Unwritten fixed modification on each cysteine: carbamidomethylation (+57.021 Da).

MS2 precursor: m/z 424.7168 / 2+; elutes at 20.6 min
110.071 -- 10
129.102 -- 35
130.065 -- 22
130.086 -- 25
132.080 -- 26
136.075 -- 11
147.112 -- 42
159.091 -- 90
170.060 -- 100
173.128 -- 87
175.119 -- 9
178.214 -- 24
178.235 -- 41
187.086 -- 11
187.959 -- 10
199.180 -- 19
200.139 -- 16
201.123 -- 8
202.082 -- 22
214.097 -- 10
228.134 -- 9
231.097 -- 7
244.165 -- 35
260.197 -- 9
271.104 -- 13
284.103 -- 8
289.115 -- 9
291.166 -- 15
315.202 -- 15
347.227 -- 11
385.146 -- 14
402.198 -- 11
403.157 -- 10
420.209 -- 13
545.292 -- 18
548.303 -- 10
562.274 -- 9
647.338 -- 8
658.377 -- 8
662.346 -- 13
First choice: WNSNSIK [0.99]
Formula: C37H57N11O12
Calculated monoisotopic mass: 847.4188 Da
Error: +0.3 ppm
Bonds covered: 5 of 6
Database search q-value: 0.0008
Peak labels: 159.09 imm W, 147.11 y1, 129.10 y1-H2O, 130.09 y1-NH3, 271.10 internal SNS-H2O, 662.35 y6, 402.20 internal SNSI, 347.23 y3, 403.16 internal NSNS, 548.30 y5, 289.12 internal SNS, 260.20 y2, 284.10 b2-NH3

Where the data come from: The sample comes from Arabidopsis thaliana. Sample details: strain: Col-0; method: IP-MS, 140 min gradient, Orbitrap. Digestion was done with trypsin. Dissociation method: HCD.